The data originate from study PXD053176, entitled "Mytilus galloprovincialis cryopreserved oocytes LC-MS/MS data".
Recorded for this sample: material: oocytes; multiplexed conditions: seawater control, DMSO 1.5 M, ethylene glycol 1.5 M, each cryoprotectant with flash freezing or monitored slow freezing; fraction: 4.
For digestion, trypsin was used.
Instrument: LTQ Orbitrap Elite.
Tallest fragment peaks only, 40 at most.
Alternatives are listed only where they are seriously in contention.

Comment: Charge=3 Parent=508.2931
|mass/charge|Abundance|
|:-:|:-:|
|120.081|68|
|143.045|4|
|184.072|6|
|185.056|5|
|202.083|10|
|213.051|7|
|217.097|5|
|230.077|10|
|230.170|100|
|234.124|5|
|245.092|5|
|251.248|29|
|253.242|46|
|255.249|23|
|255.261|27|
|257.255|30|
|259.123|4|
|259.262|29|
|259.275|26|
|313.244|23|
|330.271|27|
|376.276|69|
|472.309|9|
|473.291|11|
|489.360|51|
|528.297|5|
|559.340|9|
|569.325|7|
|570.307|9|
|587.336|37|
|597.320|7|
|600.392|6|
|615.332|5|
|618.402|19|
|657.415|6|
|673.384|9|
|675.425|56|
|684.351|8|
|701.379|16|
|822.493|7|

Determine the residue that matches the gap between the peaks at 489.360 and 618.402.
That is a gap of 129.042, so it matches glutamate (E) (residue mass 129.043).

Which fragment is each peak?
{"376.276": "y1 +K[TMT6plex]", "489.360": "y2 +L", "618.402": "y3 +E", "675.425": "y4 +G", "822.493": "y5 +F", "230.077": "b2 +ND", "587.336": "b3 +K[TMT6plex]", "701.379": "b4 +N", "600.392": "y3-H2O", "657.415": "y4-H2O", "213.051": "b2-NH3", "569.325": "b3-H2O", "570.307": "b3-NH3", "684.351": "b4-NH3", "202.083": "a2", "559.340": "a3", "673.384": "a4", "472.309": "int(K[TMT6plex]N)", "473.291": "int(DK[TMT6plex])", "120.081": "Imm-F", "230.170": "tag ion"}

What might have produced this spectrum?
* NDK[TMT6plex]NFGELK[TMT6plex] [0.99]

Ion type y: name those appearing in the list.
y1, y2, y3, y4 and y5.